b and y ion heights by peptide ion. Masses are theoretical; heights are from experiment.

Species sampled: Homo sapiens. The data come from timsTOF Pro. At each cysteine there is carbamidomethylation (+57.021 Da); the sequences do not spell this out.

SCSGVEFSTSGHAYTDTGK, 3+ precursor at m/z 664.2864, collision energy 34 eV
MZ=204.134, abundance=33, ann=y2
MZ=248.070, abundance=35, ann=b2
MZ=305.182, abundance=17, ann=y3
MZ=392.123, abundance=29, ann=b4
MZ=420.209, abundance=31, ann=y4
MZ=475.222, abundance=28, ann=y9++
MZ=491.192, abundance=28, ann=b5
MZ=518.738, abundance=54, ann=y10++
MZ=521.257, abundance=31, ann=y5
MZ=569.262, abundance=38, ann=y11++
MZ=612.778, abundance=100, ann=y12++
MZ=684.320, abundance=24, ann=y6
MZ=686.312, abundance=45, ann=y13++
MZ=750.834, abundance=43, ann=y14++
MZ=755.357, abundance=31, ann=y7
MZ=828.879, abundance=32, ann=y16++
MZ=872.395, abundance=36, ann=y17++
MZ=892.416, abundance=41, ann=y8
MZ=949.437, abundance=17, ann=y9
MZ=952.410, abundance=18, ann=y18++
MZ=1036.469, abundance=34, ann=y10
MZ=1137.517, abundance=24, ann=y11
MZ=1371.618, abundance=26, ann=y13

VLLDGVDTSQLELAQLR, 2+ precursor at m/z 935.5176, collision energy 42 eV
MZ=416.262, abundance=48, ann=y3
MZ=487.299, abundance=73, ann=y4
MZ=498.292, abundance=45, ann=b5
MZ=597.361, abundance=45, ann=b6
MZ=600.383, abundance=62, ann=y5
MZ=712.388, abundance=20, ann=b7
MZ=729.425, abundance=67, ann=y6
MZ=842.509, abundance=64, ann=y7
MZ=900.467, abundance=6, ann=b9
MZ=970.568, abundance=40, ann=y8
MZ=1028.526, abundance=59, ann=b10
MZ=1057.600, abundance=45, ann=y9
MZ=1158.648, abundance=67, ann=y10
MZ=1273.675, abundance=34, ann=y11
MZ=1372.743, abundance=44, ann=y12
MZ=1383.737, abundance=56, ann=b13
MZ=1429.765, abundance=43, ann=y13
MZ=1544.792, abundance=100, ann=y14

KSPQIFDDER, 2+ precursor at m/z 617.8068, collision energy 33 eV
MZ=304.162, abundance=100, ann=y2
MZ=419.188, abundance=36, ann=y3
MZ=441.246, abundance=47, ann=b4
MZ=534.215, abundance=51, ann=y4
MZ=681.284, abundance=59, ann=y5
MZ=794.368, abundance=46, ann=y6
MZ=922.427, abundance=44, ann=y7
MZ=931.452, abundance=45, ann=b8
MZ=1019.479, abundance=38, ann=y8
MZ=1106.511, abundance=76, ann=y9

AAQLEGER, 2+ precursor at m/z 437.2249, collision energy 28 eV
MZ=271.140, abundance=41, ann=b3
MZ=361.183, abundance=86, ann=y3
MZ=490.226, abundance=76, ann=y4
MZ=603.310, abundance=87, ann=y5
MZ=731.368, abundance=100, ann=y6
MZ=802.405, abundance=60, ann=y7

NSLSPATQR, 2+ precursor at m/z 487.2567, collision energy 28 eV
MZ=404.225, abundance=15, ann=y3
MZ=475.262, abundance=28, ann=y4
MZ=572.315, abundance=100, ann=y5
MZ=659.347, abundance=65, ann=y6
MZ=772.431, abundance=58, ann=y7
MZ=859.463, abundance=8, ann=y8

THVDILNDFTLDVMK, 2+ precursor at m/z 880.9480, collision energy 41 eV
MZ=239.114, abundance=76, ann=b2
MZ=278.153, abundance=62, ann=y2
MZ=338.182, abundance=100, ann=b3
MZ=453.209, abundance=91, ann=b4
MZ=492.249, abundance=50, ann=y4
MZ=566.293, abundance=85, ann=b5
MZ=679.377, abundance=60, ann=b6
MZ=706.380, abundance=48, ann=y6
MZ=853.449, abundance=34, ann=y7
MZ=908.447, abundance=76, ann=b8
MZ=968.476, abundance=80, ann=y8
MZ=1055.516, abundance=79, ann=b9
MZ=1082.519, abundance=97, ann=y9
MZ=1156.563, abundance=22, ann=b10
MZ=1195.603, abundance=58, ann=y10
MZ=1384.674, abundance=32, ann=b12

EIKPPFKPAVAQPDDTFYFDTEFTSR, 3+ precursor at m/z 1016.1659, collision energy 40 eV
MZ=510.267, abundance=60, ann=y4
MZ=653.880, abundance=17, ann=b12++
MZ=740.357, abundance=22, ann=y6
MZ=759.919, abundance=54, ann=b14++
MZ=840.498, abundance=29, ann=b7
MZ=855.384, abundance=36, ann=y7
MZ=870.873, abundance=58, ann=y14++
MZ=934.902, abundance=33, ann=y15++
MZ=937.551, abundance=23, ann=b8
MZ=941.491, abundance=56, ann=b17++
MZ=1002.453, abundance=45, ann=y8
MZ=1008.588, abundance=43, ann=b9
MZ=1019.955, abundance=26, ann=y17++
MZ=1023.023, abundance=100, ann=b18++
MZ=1055.474, abundance=56, ann=y18++
MZ=1104.000, abundance=45, ann=y19++
MZ=1165.516, abundance=67, ann=y9
MZ=1168.047, abundance=51, ann=y20++
MZ=1178.693, abundance=23, ann=b11
MZ=1306.752, abundance=21, ann=b12
MZ=1312.584, abundance=21, ann=y10
MZ=1338.635, abundance=55, ann=y23++
MZ=1393.173, abundance=44, ann=b24++

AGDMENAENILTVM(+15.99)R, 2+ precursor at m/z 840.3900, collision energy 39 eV
MZ=322.154, abundance=42, ann=y2
MZ=421.223, abundance=39, ann=y3
MZ=504.176, abundance=30, ann=b5
MZ=522.270, abundance=79, ann=y4
MZ=618.219, abundance=87, ann=b6
MZ=635.354, abundance=100, ann=y5
MZ=689.256, abundance=94, ann=b7
MZ=748.439, abundance=46, ann=y6
MZ=818.299, abundance=6, ann=b8
MZ=862.482, abundance=59, ann=y7
MZ=932.341, abundance=50, ann=b9
MZ=991.524, abundance=47, ann=y8
MZ=1045.426, abundance=38, ann=b10
MZ=1062.561, abundance=7, ann=y9
MZ=1158.510, abundance=33, ann=b11
MZ=1176.604, abundance=32, ann=y10
MZ=1305.647, abundance=6, ann=y11

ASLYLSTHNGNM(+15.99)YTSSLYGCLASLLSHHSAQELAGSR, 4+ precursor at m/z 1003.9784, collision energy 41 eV
MZ=390.210, abundance=66, ann=y4
MZ=435.224, abundance=39, ann=b4
MZ=640.311, abundance=100, ann=y12++
MZ=734.830, abundance=60, ann=b13++
MZ=785.354, abundance=48, ann=b14++
MZ=873.446, abundance=48, ann=b8
MZ=888.971, abundance=26, ann=y17++
MZ=997.497, abundance=8, ann=y19++
MZ=1010.459, abundance=40, ann=b18++
MZ=1079.029, abundance=34, ann=y20++
MZ=1179.087, abundance=51, ann=y22++
MZ=1222.603, abundance=37, ann=y23++
MZ=1305.589, abundance=18, ann=b12

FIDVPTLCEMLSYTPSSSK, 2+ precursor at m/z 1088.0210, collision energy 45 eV
MZ=376.187, abundance=100, ann=b3
MZ=408.209, abundance=23, ann=y4
MZ=475.255, abundance=37, ann=b4
MZ=505.262, abundance=84, ann=y5
MZ=572.308, abundance=37, ann=b5
MZ=606.309, abundance=18, ann=y6
MZ=673.356, abundance=58, ann=b6
MZ=769.373, abundance=36, ann=y7
MZ=786.440, abundance=16, ann=b7
MZ=856.405, abundance=18, ann=y8
MZ=946.470, abundance=24, ann=b8
MZ=969.489, abundance=25, ann=y9
MZ=1075.513, abundance=18, ann=b9
MZ=1100.529, abundance=14, ann=y10
MZ=1206.553, abundance=13, ann=b10
MZ=1319.637, abundance=18, ann=b11
MZ=1389.603, abundance=23, ann=y12
MZ=1569.733, abundance=26, ann=b13
MZ=1700.787, abundance=27, ann=y15

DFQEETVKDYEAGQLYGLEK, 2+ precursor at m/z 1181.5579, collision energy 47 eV
MZ=263.103, abundance=92, ann=b2
MZ=446.261, abundance=86, ann=y4
MZ=609.324, abundance=34, ann=y5
MZ=722.408, abundance=70, ann=y6
MZ=750.294, abundance=47, ann=b6
MZ=850.467, abundance=27, ann=y7
MZ=907.488, abundance=77, ann=y8
MZ=1385.658, abundance=46, ann=y12
MZ=1455.627, abundance=100, ann=b12
MZ=1513.753, abundance=49, ann=y13